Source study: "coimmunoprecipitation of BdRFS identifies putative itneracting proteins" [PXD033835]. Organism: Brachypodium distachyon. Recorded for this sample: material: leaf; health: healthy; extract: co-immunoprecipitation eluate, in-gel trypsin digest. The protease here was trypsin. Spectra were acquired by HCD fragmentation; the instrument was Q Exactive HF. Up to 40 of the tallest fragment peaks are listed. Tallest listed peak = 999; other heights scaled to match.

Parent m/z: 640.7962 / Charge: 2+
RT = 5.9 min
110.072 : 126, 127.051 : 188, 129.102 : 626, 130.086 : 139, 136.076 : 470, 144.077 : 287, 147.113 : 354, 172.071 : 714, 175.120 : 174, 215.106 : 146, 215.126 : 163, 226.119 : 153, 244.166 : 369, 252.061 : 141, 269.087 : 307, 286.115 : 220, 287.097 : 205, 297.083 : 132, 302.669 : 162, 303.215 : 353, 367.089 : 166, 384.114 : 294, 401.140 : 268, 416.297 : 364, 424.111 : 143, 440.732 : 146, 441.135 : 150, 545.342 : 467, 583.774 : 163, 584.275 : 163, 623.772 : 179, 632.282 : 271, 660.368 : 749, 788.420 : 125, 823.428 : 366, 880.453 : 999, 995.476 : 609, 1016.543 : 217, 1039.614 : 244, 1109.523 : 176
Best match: NGNDGYDEIRK [0.99]
Mods: none
Chemical formula: C52H81N17O21
Monoisotopic mass: 1279.5793 Da
Intensity explained: 76%
Cleavages seen: 10 of 10
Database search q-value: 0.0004
From protein: transketolase (LOC100837200, I1H1V5)
Residues: 296-306
Species: Brachypodium distachyon
Observed mass: 1279.578 Da
Order not shown by the fragments: none
Interpreted peaks: 129.10 (y1-H2O), 130.09 (y1-NH3), 136.08 (Imm-Y), 144.08 (a2), 147.11 (y1), 172.07 (b2), 269.09 (b3-NH3), 286.12 (b3), 287.10 (GND internal), 303.22 (y2), 384.11 (b4-NH3), 401.14 (b4), 416.30 (y3), 440.73 (y7++), 441.14 (b5-NH3), 545.34 (y4), 583.77 (y10++), 584.28 (y10++ 13C), 632.28 (parent-NH3++), 660.37 (y5), 823.43 (y6), 880.45 (y7), 995.48 (y8), 1109.52 (y9)